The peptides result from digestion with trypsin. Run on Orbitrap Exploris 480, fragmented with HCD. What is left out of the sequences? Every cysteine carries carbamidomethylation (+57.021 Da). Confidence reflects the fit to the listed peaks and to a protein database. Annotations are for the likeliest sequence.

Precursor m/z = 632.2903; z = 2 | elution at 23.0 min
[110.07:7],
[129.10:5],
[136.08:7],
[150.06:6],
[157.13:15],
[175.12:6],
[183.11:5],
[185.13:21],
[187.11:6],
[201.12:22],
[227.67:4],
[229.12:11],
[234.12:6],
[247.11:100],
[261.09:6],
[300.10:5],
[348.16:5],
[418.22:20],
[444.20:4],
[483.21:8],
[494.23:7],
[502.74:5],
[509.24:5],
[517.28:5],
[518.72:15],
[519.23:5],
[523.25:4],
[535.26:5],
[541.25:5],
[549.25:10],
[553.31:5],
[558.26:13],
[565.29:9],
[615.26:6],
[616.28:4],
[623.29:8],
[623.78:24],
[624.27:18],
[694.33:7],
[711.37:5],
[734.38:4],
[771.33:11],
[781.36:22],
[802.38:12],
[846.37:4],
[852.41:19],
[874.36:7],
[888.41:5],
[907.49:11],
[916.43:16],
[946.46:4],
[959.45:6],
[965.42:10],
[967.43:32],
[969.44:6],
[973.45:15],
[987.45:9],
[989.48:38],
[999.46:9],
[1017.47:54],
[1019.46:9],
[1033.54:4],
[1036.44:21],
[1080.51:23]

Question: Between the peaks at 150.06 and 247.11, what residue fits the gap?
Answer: A gap of 97.05 fits proline (P), residue mass 97.05.

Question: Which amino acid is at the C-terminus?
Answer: The residue is methionine (M).

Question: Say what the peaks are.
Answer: y1 +M (150.06) | y2 +P (247.11) | y3 +T (348.16) | y8 (846.37) | b3 +NFR (418.22) | b7 (802.38) | b8 +N (916.43) | b9 +T (1017.47) | b9 2+ (509.24) | b9-H2O (999.46) | b10-NH3 2+ (549.25) | a2 (234.12) | a9 (989.48) | prec-H2O 2+ (623.29) | prec-NH3 2+ (623.78)

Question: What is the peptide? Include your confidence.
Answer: NFRPGTENTPM
ID confidence: very high

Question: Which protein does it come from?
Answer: Selenocysteine lyase (SCLY, Q96I15), residues 291 to 301.

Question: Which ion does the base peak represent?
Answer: m/z 247.11 corresponds to y2, i.e. the last 2 residues (PM), charge 1+.

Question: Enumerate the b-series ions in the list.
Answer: b3, b7, b8 and b9.

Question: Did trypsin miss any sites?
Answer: No missed sites.